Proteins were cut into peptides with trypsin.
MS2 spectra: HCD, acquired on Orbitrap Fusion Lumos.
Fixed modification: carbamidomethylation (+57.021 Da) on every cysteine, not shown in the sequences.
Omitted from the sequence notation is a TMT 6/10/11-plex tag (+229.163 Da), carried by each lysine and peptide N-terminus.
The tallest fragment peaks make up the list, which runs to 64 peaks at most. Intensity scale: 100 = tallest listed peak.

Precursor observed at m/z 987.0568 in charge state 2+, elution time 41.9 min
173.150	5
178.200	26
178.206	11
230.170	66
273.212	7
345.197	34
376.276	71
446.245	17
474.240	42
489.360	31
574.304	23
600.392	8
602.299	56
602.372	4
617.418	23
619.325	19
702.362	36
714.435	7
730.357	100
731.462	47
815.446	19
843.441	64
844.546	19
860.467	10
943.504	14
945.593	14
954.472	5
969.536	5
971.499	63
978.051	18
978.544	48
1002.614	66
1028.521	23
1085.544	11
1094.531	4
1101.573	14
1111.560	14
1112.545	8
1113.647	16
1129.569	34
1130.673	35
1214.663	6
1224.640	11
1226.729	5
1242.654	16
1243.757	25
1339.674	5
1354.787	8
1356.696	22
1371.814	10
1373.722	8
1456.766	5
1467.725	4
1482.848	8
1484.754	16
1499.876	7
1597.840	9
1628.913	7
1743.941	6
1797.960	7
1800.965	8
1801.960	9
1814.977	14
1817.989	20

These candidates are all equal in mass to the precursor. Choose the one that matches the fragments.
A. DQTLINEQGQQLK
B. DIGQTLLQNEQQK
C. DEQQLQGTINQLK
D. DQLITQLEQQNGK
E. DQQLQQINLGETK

Result: C, DEQQLQGTINQLK.

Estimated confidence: 0.99
Fragment matches:
y1 376.276
y2 489.360
y3 617.418
y4 731.462
y5 844.546
y6 945.593
y7 1002.614
y8 1130.673
y9 1243.757
y10 1371.814
y11 1499.876
y12 1628.913
b1 345.197
b2 474.240
b3 602.299
b4 730.357
b5 843.441
b6 971.499
b7 1028.521
b8 1129.569
b9 1242.654
b10 1356.696
b11 1484.754
b12 1597.840
y3-NH3 600.392
y4-NH3 714.435
y8-NH3 1113.647
y9-NH3 1226.729
y10-NH3 1354.787
y11-NH3 1482.848
b6-NH3 954.472
b8-H2O 1111.560
b8-NH3 1112.545
b9-H2O 1224.640
b10-NH3 1339.674
b11-NH3 1467.725
a2 446.245
a3 574.304
a4 702.362
a5 815.446
a6 943.504
a8 1101.573
a9 1214.663
a11 1456.766
parent-H2O 2+ 978.051
parent-NH3 2+ 978.544
cleaved tag 230.170